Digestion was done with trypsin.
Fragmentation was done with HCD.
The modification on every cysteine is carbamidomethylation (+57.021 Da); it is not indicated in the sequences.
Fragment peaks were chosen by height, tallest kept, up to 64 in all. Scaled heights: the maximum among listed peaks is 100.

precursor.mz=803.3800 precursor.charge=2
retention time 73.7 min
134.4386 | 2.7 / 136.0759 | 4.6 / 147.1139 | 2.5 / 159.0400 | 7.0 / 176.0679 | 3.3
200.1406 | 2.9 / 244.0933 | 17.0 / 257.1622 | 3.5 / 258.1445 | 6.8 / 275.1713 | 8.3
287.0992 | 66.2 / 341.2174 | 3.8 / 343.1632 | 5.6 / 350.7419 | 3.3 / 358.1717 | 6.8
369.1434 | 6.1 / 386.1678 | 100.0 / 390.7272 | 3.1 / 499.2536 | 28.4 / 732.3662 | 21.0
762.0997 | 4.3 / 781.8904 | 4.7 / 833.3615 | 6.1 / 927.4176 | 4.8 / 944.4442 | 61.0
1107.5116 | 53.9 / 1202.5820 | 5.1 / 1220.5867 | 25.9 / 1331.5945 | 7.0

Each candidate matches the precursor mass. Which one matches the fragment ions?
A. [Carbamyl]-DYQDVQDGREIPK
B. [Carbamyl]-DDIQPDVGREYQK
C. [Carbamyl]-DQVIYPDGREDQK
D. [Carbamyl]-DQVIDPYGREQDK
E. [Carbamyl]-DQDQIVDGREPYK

The answer is C.

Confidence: 0.99
Fragment assignments:
  147.1139 y1
  275.1713 y2
  732.3662 y6
  944.4442 y8
  1107.5116 y9
  1220.5867 y10
  159.0400 b1
  287.0992 b2
  386.1678 b3
  499.2536 b4
  1331.5945 b11
  257.1622 y2-18
  258.1445 y2-17
  927.4176 y8-17
  1202.5820 y10-18
  369.1434 b3-17
  358.1717 a3
  244.0933 internal DQ
  341.2174 internal QVI
  136.0759 immonium Y